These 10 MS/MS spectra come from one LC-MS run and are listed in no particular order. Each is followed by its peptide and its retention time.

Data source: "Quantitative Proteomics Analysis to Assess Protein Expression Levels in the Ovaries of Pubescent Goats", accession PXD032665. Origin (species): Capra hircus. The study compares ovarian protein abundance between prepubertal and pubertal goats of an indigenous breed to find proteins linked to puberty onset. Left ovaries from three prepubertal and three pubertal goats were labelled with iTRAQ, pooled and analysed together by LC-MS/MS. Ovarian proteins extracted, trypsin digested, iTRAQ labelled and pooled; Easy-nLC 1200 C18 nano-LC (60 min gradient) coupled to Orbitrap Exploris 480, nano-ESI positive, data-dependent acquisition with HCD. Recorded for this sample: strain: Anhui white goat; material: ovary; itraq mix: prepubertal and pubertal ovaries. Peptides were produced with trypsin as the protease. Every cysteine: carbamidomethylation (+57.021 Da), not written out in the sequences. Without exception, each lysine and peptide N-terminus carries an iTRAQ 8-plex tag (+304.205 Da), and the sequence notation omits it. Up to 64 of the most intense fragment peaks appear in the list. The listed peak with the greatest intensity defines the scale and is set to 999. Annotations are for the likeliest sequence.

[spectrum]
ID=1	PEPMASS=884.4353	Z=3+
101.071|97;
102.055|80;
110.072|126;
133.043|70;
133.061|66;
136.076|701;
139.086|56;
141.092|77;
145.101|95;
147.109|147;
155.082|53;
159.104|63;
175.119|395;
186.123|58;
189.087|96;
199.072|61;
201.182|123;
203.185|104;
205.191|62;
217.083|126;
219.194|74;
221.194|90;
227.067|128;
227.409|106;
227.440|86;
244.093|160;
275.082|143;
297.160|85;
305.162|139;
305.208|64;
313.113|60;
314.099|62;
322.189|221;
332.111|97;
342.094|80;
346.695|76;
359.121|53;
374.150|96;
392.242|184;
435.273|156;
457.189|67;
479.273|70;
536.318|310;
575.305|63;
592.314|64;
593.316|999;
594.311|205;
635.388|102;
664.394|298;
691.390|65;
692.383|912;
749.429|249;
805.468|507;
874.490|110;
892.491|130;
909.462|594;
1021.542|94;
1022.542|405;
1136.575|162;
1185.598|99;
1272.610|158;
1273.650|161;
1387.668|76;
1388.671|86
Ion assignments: 175.119: y1+, 322.189: y2+, 435.273: y3+, 536.318: y4+, 635.388: y5+, 749.429: y6+, 909.462: y7+, 1022.542: y8+, 1185.598: y9+, 1387.668: y11+, 392.242: b1+, 479.273: b2+, 593.316: b3+, 692.383: b4+, 805.468: b5+, 892.491: b6+, 1021.542: b7+, 1136.575: b8+, 305.162: y2-NH3+, 575.305: b3-H2O+, 874.490: b6-H2O+, 664.394: a4+, 189.087: internal SE-CO, 199.072: internal SE-H2O, 217.083: internal SE, 244.093: internal DQ, 275.082: internal CN, 314.099: internal SED-H2O, 332.111: internal SED, 359.121: internal DQD, 374.150: internal CNV, 101.071: Imm-Q, 102.055: Imm-E, 133.043: Imm-C(cam), 136.076: Imm-Y, 1388.671: y11+ M+1
Peptide matches:
- SSNVLSEDQDSYLCNVTLFR (high, 99%)
Retention time: 53.6 min

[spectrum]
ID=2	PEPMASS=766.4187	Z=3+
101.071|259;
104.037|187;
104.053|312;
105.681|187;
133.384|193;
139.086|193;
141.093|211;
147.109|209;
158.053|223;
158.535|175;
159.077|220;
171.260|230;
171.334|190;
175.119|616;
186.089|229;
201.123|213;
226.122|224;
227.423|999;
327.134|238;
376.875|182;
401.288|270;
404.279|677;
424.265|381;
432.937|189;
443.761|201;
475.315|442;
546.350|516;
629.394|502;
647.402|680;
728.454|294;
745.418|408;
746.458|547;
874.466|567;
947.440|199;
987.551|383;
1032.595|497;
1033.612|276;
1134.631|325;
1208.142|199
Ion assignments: 175.119: y1+, 401.288: y3+, 745.418: y6+, 874.466: y7+, 987.551: y8+, 1134.631: y9+, 404.279: b1+, 475.315: b2+, 546.350: b3+, 647.402: b4+, 746.458: b5+, 1032.595: b8+, 629.394: b4-H2O+, 728.454: b5-H2O+, 159.077: internal TG, 201.123: internal TV, 101.071: Imm-Q, 104.053: Imm-M
Peptide matches:
- VAATVTGQMFLESQELLR (high, 99%)
Retention time: 58.7 min

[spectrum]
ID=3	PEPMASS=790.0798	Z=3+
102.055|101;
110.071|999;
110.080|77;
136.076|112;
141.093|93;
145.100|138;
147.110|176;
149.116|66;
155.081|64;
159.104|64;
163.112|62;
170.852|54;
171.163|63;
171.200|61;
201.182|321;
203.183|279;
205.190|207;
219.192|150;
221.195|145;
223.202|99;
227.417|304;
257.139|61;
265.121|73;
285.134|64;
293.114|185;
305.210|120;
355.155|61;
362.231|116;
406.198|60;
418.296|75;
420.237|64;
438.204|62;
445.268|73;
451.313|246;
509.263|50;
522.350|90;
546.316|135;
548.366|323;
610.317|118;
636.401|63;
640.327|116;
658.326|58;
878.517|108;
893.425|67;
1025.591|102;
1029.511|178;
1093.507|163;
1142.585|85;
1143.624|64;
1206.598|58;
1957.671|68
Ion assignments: 451.313: y1+, 522.350: y2+, 636.401: y3+, 878.517: y5+, 1025.591: y6+, 362.231: b1+, 509.263: b2+, 610.317: b3+, 893.425: b6+, 1093.507: b8+, 1206.598: b9+, 445.268: b2-CH4SO+, 546.316: b3-CH4SO+, 1029.511: b8-CH4SO+, 1142.585: b9-CH4SO+, 355.155: internal PGEA, 102.055: Imm-E, 110.071: Imm-H, 305.210: intact tag
Peptide matches:
- GM(+15.99)TPGEAEIHFLENAK (high, 99%)
Retention time: 43.9 min

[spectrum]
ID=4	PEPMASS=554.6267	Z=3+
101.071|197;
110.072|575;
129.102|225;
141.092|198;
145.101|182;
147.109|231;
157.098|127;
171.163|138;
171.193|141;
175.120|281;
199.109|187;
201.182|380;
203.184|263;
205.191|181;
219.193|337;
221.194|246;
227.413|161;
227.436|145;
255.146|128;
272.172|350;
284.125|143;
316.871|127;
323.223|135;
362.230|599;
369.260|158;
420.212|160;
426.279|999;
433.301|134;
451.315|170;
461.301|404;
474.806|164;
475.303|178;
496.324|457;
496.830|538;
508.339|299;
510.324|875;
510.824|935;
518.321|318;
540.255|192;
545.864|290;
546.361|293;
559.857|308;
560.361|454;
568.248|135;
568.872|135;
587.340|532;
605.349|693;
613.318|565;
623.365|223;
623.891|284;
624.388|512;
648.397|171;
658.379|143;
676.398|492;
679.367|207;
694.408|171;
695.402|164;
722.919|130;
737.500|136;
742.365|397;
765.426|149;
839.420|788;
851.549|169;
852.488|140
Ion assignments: 175.120: y1+, 272.172: y2+, 613.318: y5+, 742.365: y6+, 839.420: y7+, 420.212: y7++, 362.230: b1+, 461.301: b2+, 518.321: b3+, 605.349: b4+, 676.398: b5+, 255.146: y2-NH3+, 587.340: b4-H2O+, 658.379: b5-H2O+, 433.301: a2+, 648.397: a5+, 284.125: internal PEG, 568.248: internal PEGFH, 110.072: Imm-H
Peptide matches:
- GVGSAFPEGFHPR (high, 99%)
Retention time: 36.5 min

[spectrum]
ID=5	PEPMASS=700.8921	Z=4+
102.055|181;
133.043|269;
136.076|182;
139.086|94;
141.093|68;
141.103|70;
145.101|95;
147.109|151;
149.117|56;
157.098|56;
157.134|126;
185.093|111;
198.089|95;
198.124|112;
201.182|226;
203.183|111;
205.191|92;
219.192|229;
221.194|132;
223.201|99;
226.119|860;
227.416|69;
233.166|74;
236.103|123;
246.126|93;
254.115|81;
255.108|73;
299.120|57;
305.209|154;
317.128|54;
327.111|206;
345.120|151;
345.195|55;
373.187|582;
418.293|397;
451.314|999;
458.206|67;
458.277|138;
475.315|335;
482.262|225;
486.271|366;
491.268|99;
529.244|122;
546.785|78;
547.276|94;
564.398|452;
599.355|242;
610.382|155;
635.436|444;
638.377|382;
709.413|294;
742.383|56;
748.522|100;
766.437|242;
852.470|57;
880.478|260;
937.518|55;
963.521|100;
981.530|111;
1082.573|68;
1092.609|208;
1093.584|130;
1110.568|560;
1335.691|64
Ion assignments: 451.314: y1+, 564.398: y2+, 635.436: y3+, 748.522: y4+, 418.293: b1+, 475.315: b2+, 638.377: b3+, 709.413: b4+, 766.437: b5+, 880.478: b6+, 981.530: b7+, 1110.568: b8+, 1335.691: b10+, 963.521: b7-H2O+, 610.382: a3+, 1082.573: a8+, 157.098: internal PS-CO, 185.093: internal PS, 198.124: internal PQ-CO, 226.119: internal PQ, 327.111: internal PSC-H2O, 345.120: internal PSC, 373.187: internal PQF, 458.206: internal IPSC, 486.271: internal PQFI, 529.244: internal PSCIA, 599.355: internal PQFII, 102.055: Imm-E, 133.043: Imm-C(cam), 136.076: Imm-Y, 305.209: intact tag
Peptide matches:
- LGYAGNTEPQFIIPSCIAIK (high, 99%)
Retention time: 56.4 min

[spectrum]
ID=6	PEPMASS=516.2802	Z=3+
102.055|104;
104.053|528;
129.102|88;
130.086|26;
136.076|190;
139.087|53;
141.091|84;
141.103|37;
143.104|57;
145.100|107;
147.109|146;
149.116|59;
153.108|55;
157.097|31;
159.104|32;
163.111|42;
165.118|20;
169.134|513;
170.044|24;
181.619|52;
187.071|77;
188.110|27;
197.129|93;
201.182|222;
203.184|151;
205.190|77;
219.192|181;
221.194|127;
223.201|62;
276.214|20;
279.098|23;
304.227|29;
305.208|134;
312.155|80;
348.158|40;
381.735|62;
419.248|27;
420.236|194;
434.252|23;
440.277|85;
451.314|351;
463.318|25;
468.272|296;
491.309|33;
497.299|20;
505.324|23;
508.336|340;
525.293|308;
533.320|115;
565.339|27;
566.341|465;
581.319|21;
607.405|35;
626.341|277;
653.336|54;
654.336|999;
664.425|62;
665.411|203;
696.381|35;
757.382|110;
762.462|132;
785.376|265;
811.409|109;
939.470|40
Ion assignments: 451.314: y1+, 566.341: y2+, 665.411: y3+, 762.462: y4+, 381.735: y4++, 468.272: b1+, 525.293: b2+, 654.336: b3+, 785.376: b4+, 440.277: a1+, 497.299: a2+, 626.341: a3+, 757.382: a4+, 169.134: internal PV-CO, 187.071: internal GE, 197.129: internal PV, 312.155: internal PVD, 102.055: Imm-E, 104.053: Imm-M, 136.076: Imm-Y, 305.208: intact tag
Peptide matches:
- YGEMPVDK (high, 99%)
Retention time: 33.5 min

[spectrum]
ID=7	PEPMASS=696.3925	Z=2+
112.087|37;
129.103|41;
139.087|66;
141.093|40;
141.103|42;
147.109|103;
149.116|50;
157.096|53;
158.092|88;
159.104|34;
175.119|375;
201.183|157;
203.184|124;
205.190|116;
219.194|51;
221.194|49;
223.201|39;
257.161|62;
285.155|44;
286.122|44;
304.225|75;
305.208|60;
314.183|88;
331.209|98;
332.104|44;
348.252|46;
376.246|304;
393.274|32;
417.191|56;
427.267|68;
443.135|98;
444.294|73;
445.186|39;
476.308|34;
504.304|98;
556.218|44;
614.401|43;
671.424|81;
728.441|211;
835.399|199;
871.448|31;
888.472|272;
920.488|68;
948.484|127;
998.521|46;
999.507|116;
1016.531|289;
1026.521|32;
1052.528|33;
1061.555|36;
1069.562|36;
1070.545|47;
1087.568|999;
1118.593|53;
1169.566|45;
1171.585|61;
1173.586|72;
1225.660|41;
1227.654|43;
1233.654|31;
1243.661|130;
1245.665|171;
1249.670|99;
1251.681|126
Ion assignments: 175.119: y1+, 331.209: y3+, 444.294: y4+, 614.401: y6+, 671.424: y7+, 728.441: y8+, 888.472: y9+, 1016.531: y10+, 376.246: b1+, 504.304: b2+, 835.399: b6+, 948.484: b7+, 1061.555: b8+, 1118.593: b9+, 158.092: y1-NH3+, 257.161: y2-NH3+, 314.183: y3-NH3+, 427.267: y4-NH3+, 871.448: y9-NH3+, 999.507: y10-NH3+, 348.252: a1+, 476.308: a2+, 920.488: a7+, 129.103: internal GV-CO, 157.096: internal GV, 285.155: internal GGGL, 332.104: internal CGGG, 112.087: Imm-R-NH3
Peptide matches:
- AQCGGGLLGVR (high, 99%)
Retention time: 35.1 min

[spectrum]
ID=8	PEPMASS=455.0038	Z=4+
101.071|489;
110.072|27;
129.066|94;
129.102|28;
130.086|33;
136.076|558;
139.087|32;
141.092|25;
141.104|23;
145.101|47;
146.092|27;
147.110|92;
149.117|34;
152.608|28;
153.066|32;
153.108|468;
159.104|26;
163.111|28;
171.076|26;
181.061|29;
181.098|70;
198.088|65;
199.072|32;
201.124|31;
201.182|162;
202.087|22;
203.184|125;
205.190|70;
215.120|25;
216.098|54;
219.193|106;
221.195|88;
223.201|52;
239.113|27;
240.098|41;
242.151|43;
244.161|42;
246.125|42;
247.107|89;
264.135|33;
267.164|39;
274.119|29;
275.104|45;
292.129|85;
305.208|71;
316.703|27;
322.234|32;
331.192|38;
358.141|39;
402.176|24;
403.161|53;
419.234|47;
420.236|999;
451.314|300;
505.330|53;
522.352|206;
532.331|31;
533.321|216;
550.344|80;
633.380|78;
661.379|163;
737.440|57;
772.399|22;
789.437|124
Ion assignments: 451.314: y1+, 522.352: y2+, 737.440: y4+, 420.236: b1+, 533.321: b2+, 661.379: b3+, 789.437: b4+, 505.330: a2+, 633.380: a3+, 198.088: internal QS-H2O, 216.098: internal QS, 264.135: internal QY-CO, 292.129: internal QY, 101.071: Imm-Q, 136.076: Imm-Y
Peptide matches:
- DLQQYQSQAK (high, 99%)
Retention time: 29.4 min

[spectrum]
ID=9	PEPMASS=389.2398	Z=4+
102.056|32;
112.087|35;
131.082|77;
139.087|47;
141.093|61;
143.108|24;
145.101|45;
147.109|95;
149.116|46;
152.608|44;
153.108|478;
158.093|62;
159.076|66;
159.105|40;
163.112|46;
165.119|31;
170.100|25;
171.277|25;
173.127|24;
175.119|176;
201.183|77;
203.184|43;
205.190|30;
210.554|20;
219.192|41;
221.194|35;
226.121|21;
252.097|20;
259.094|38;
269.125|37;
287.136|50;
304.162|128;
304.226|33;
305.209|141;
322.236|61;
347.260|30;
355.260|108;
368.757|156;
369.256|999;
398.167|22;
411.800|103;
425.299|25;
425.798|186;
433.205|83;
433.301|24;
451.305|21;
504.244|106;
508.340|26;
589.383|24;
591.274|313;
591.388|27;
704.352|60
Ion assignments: 175.119: y1+, 304.162: y2+, 433.205: y3+, 504.244: y4+, 591.274: y5+, 704.352: y6+, 369.256: b1++, 425.798: b2++, 158.093: y1-NH3+, 287.136: y2-NH3+, 131.082: internal SA-CO, 159.076: internal SA, 259.094: internal EE, 102.056: Imm-E, 112.087: Imm-R-NH3
Peptide matches:
- KLLSAEER (high, 99%)
Retention time: 29.1 min

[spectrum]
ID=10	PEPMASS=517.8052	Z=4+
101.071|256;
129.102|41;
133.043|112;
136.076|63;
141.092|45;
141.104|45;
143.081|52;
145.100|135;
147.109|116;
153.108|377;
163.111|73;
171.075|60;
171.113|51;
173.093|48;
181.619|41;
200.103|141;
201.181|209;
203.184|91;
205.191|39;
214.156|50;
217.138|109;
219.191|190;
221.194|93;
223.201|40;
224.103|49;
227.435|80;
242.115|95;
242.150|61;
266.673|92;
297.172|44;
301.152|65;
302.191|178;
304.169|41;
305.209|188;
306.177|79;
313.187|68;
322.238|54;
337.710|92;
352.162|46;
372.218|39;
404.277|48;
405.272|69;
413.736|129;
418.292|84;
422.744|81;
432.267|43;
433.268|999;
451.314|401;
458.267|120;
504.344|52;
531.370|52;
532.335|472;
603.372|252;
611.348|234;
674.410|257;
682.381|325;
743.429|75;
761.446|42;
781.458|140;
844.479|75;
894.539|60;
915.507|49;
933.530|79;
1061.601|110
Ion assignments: 451.314: y1+, 611.348: y2+, 306.177: y2++, 682.381: y3+, 781.458: y4+, 894.539: y5+, 433.268: b1+, 532.335: b2+, 603.372: b3+, 674.410: b4+, 761.446: b5+, 933.530: b7+, 1061.601: b8+, 743.429: b5-H2O+, 844.479: b6-H2O+, 915.507: b7-H2O+, 405.272: a1+, 504.344: a2+, 143.081: internal AA, 171.113: internal VA, 173.093: internal TA, 200.103: internal AQ, 214.156: internal QL-CO, 242.150: internal QL, 301.152: internal TAQ, 313.187: internal AQL, 101.071: Imm-Q, 133.043: Imm-C(cam)
Peptide matches:
- QVAASTAQLLVACK (high, 99%)
Retention time: 45.4 min